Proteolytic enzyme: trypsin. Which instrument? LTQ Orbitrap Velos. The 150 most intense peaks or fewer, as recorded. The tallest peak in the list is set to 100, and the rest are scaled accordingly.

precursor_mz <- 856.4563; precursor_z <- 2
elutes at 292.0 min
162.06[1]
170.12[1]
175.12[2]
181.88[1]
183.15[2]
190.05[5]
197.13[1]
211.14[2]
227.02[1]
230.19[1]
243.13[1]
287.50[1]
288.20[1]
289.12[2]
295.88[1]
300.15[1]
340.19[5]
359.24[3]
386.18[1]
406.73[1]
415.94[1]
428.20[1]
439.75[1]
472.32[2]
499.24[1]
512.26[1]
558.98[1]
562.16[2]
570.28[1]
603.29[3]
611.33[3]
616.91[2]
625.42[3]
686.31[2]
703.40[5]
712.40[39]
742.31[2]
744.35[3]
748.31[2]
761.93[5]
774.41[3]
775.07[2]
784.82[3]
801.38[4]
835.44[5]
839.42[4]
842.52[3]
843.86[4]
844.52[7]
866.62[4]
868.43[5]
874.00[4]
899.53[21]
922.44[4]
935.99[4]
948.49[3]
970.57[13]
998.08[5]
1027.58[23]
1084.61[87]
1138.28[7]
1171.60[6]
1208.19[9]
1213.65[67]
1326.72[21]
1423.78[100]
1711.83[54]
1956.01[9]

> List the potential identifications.
(+42.01)-M(+15.99)VPLEGGAGEQLLAIR [99%]

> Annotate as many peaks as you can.
1423.78 [y14]; 1084.61 [y11]; 1213.65 [y12]; 712.40 [y14++]; 1027.58 [y10]; 899.53 [y8]; 1326.72 [y13]; 970.57 [y9]; 340.19 [internal PLE]; 703.40 [y14-H2O++]; 190.05 [b1]; 761.93 [y15++]; 842.52 [y7]; 359.24 [y3]; 289.12 [b2]; 183.15 [internal PL-CO]; 211.14 [internal PL]; 472.32 [y4]; 175.12 [y1]; 288.20 [y2]; 386.18 [b3]; 300.15 [internal LEG]; 197.13 [internal VP]; 243.13 [internal LE]; 162.06 [a1]

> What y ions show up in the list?
y1, y2, y3, y4, y7, y8, y9, y10, y11, y12, y13, y14 and y15.

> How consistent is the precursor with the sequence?
With a calculated m/z of 856.4560, the error comes to +0.3 ppm.